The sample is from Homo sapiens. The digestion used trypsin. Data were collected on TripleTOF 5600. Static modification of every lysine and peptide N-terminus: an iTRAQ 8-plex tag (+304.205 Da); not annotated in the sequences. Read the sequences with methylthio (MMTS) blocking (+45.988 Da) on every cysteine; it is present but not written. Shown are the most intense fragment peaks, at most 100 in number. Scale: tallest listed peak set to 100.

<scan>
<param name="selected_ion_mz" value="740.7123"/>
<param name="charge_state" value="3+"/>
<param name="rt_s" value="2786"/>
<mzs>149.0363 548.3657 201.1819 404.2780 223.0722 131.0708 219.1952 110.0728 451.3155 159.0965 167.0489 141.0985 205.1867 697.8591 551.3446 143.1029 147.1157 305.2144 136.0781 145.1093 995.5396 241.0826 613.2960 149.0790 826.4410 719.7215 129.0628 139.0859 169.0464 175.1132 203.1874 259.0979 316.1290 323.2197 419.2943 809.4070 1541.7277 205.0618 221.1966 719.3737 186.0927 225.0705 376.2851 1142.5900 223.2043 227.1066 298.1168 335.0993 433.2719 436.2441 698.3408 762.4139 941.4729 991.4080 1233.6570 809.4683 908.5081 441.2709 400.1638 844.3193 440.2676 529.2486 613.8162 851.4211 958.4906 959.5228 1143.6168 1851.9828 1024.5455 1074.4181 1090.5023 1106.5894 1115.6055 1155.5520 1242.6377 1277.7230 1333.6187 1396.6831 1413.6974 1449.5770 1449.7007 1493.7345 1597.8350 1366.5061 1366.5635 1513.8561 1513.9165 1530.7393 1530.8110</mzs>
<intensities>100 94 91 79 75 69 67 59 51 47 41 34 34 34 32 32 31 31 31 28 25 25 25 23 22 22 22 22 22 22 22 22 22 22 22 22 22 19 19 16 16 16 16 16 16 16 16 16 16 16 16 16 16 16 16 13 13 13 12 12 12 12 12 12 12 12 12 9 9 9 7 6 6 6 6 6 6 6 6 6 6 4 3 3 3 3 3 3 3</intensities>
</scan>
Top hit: VFITDDFHDM(ox)MPK
Reliability: 55%
Next best: VFITDDFHDMM(ox)PK (prob. 40%)
The fragments leave the site open.
Protein: Endoplasmin (HSP90B1, P14625); Taxon: Homo sapiens; Measured neutral mass: 2219.115 Da
Assignments for the leading candidate: 451.3155 [y1] | 548.3657 [y2] | 826.4410 [y4] | 941.4729 [y5] | 613.2960 [y7²⁺] | 404.2780 [b1] | 551.3446 [b2] | 995.5396 [b6] | 1142.5900 [b7] | 697.8591 [b9²⁺] | 1541.7277 [b10] | 809.4070 [y4-NH3] | 376.2851 [a1] | 719.3737 [prec-CH4SO³⁺] | 110.0728 [immonium H]